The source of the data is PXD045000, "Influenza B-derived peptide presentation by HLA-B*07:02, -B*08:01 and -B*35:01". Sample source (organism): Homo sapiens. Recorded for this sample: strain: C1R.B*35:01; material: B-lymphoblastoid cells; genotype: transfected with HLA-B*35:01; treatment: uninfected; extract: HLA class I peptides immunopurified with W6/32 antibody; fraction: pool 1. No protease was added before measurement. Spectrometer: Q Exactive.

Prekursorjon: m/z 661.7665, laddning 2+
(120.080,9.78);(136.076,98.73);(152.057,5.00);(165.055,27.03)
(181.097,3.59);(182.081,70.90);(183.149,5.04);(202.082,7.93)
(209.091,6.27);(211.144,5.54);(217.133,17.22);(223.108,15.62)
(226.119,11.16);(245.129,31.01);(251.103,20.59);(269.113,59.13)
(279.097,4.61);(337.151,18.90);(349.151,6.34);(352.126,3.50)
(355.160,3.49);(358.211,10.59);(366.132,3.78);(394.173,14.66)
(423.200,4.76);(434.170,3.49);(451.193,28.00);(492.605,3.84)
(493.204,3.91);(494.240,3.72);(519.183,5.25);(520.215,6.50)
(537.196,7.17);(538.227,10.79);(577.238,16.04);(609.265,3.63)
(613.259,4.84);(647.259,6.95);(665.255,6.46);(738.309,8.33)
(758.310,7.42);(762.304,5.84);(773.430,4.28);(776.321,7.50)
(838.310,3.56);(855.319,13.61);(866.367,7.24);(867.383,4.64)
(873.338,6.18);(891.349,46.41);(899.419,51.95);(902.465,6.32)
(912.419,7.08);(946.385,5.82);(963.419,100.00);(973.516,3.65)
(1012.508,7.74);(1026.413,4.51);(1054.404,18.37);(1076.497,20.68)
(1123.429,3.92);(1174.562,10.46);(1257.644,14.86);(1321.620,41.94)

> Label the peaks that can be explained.
y1 +Y = 182.081, y2 +S = 269.113, b3 +EPQ = 355.160, b7 = 613.259, b8 +Y = 776.321, b9 +D = 891.349, b10 +Y = 1054.404, y2-H2O = 251.103, b2-H2O = 209.091, b3-H2O = 337.151, b4-H2O = 394.173, b5-H2O = 451.193, b6-H2O = 538.227, b8-H2O = 758.310, b9-H2O = 873.338, b11-H2O = 1123.429, a10 = 1026.413, GGS internal = 202.082, PQ internal = 226.119, YD internal = 279.097, DYS internal = 366.132, imm(Y) = 136.076

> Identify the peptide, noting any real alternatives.
EPQGGSGYDYSY - confident

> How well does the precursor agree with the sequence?
Against the calculated m/z of 661.7622, the error is +6.5 ppm.

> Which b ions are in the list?
b3, b7, b8, b9 and b10.

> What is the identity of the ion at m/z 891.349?
m/z 891.349 is assigned as b9, that is, the first 9 residues (EPQGGSGYD), charge 1+.